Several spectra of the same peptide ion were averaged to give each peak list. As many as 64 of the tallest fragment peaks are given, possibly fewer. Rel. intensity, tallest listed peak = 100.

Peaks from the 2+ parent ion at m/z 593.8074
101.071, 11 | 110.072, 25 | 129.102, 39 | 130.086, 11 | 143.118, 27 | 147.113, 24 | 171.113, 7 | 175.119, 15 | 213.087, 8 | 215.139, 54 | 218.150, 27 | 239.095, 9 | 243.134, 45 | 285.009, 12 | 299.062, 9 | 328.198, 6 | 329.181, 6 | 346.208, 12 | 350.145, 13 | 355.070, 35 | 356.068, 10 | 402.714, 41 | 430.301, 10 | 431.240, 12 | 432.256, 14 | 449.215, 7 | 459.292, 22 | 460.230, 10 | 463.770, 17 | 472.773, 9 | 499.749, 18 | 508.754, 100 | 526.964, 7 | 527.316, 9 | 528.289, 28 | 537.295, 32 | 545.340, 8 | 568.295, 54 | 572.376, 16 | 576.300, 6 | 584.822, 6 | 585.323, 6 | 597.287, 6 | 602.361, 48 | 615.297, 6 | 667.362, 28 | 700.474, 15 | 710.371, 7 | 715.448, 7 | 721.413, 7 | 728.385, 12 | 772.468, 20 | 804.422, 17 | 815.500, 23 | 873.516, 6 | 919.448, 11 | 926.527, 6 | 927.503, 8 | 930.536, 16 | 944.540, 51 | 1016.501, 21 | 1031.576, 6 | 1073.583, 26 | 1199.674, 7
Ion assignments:
m/z 110.07: immonium H
m/z 143.12: a2
m/z 171.11: b2
m/z 175.12: y1
m/z 350.15: internal PDH
m/z 402.71: y7++
m/z 431.24: y4
m/z 449.22: internal PDHV
m/z 460.23: y8++
m/z 499.75: y9-H2O++
m/z 508.75: y9++
m/z 568.30: y5
m/z 667.36: y6
m/z 804.42: y7
m/z 919.45: y8
m/z 1016.50: y9
Peptide call: GLPDHVHNAAR (99%)
Elemental formula: C50H79N19O15; Calculated mass: 1185.6003 Da; Bond coverage: 7 of 10; Source protein: Trimethylamine-N-oxide reductase 1 (torA, P33225); Taxon: Escherichia coli; Order taken from the database: G1-L2, N8-A10

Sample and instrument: This sample is of Escherichia coli origin. Fragmentation was done with HCD.